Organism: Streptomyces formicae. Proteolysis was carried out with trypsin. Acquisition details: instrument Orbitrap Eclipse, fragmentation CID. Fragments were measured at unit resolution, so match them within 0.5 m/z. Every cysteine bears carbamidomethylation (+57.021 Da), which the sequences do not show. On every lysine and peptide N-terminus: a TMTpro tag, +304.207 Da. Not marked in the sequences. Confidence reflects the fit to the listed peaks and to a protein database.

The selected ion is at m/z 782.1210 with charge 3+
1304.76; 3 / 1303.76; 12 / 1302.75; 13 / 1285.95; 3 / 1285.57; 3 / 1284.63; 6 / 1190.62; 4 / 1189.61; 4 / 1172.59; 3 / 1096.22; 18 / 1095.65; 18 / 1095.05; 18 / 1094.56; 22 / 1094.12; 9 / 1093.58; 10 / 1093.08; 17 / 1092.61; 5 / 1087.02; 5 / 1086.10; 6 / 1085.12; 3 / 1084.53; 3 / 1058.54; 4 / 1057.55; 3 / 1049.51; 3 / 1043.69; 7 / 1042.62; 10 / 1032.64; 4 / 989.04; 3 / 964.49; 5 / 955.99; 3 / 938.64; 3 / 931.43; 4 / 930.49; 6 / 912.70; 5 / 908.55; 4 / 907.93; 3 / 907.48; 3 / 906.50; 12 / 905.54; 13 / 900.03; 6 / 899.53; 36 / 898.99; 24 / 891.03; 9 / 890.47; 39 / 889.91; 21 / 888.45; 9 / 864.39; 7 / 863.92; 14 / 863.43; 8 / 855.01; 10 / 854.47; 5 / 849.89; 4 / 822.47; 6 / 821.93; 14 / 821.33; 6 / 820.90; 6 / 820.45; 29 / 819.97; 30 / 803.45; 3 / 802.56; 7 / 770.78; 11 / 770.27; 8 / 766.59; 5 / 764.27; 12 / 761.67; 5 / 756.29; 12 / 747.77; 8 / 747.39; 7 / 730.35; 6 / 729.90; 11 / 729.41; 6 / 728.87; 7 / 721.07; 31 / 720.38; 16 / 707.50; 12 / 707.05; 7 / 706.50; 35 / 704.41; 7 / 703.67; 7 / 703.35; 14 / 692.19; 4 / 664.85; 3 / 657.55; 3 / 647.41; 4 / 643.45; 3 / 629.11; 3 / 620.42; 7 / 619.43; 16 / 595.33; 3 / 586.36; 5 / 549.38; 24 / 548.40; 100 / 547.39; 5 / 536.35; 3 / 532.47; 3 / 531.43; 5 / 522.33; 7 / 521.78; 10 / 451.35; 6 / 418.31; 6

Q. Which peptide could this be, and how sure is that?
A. {"LLGDVQTGTLHQASAPK": "99%"}

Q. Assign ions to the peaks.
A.
451.35,y1
548.40,y2
619.43,y3
706.50,y4
905.54,y6
1042.62,y7
521.78,y7 2+
821.93,y13 2+
418.31,b1
531.43,b2
703.35,b4
802.56,b5
930.49,b6
1189.61,b9
1302.75,b10
720.38,b11 2+
819.97,b13 2+
863.92,b14 2+
888.45,y6-NH3
890.47,b15-H2O 2+ or b15-NH3 2+
549.38,y2 M+1
620.42,y3 M+1
803.45,b5 M+1
931.43,b6 M+1
1043.69,y7 M+1
1303.76,b10 M+1

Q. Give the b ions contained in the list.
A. b1, b2, b4, b5, b6, b9, b10, b11, b13 and b14.